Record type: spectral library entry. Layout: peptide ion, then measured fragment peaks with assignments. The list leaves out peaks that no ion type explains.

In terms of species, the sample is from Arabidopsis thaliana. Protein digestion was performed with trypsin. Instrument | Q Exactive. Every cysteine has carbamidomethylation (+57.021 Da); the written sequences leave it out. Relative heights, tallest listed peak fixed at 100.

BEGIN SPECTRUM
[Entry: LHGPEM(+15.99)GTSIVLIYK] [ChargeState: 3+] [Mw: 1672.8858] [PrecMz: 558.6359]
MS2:
1021.472 21 b10-H2O+ / 993.600 16 y9+ / 926.394 14 b9+ /
908.395 45 b9-H2O+ / 839.376 15 b8+ / 835.530 98 y7+ /
821.373 28 b8-H2O+ / 748.508 47 y6+ / 738.324 27 b7+ /
681.305 32 b6+ / 635.413 100 y5+ / 552.623 10 prec-H2O+++ /
536.354 62 y4+ / 454.700 21 b9-H2O++ / 310.180 89 y2+ /
300.194 25 SIV internal
END SPECTRUM
ID confidence: 98%